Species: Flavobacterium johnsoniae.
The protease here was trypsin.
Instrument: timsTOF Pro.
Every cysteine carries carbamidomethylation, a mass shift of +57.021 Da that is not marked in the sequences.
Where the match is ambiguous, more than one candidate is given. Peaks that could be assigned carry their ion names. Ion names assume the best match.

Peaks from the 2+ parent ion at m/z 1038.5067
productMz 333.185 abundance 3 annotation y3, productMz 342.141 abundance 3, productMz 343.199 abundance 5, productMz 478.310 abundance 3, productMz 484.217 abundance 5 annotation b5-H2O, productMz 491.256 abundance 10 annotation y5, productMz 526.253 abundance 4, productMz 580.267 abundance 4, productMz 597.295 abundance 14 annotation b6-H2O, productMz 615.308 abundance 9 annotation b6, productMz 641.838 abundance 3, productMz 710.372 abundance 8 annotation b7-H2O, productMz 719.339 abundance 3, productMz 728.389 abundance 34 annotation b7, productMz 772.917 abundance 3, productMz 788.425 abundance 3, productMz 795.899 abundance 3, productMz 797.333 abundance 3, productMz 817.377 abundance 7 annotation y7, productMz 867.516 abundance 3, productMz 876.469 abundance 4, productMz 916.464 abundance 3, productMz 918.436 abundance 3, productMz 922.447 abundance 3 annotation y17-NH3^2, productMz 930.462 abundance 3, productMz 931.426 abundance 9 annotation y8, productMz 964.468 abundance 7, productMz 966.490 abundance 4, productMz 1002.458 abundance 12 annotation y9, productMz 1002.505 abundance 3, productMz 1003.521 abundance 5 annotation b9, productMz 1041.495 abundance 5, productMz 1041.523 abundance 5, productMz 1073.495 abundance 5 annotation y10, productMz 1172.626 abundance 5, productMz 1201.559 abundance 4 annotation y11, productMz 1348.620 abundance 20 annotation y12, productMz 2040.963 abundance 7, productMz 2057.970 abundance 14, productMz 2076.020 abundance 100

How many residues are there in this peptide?
It contains 19 residues.

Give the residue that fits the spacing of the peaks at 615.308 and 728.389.
The residue mass of leucine or isoleucine (L/I) is 113.084, which matches the gap of 113.081.

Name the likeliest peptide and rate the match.
1. SQNATLLFQAANYYSATGR	0.99

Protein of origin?
Uncharacterized protein (Fjoh_3076, A5FFC2), residues 197 to 215.

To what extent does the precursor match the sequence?
The theoretical value, m/z 1038.5109, yields a relative error of -4.0 ppm.

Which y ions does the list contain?
y3, y5, y7, y8, y9, y10, y11 and y12.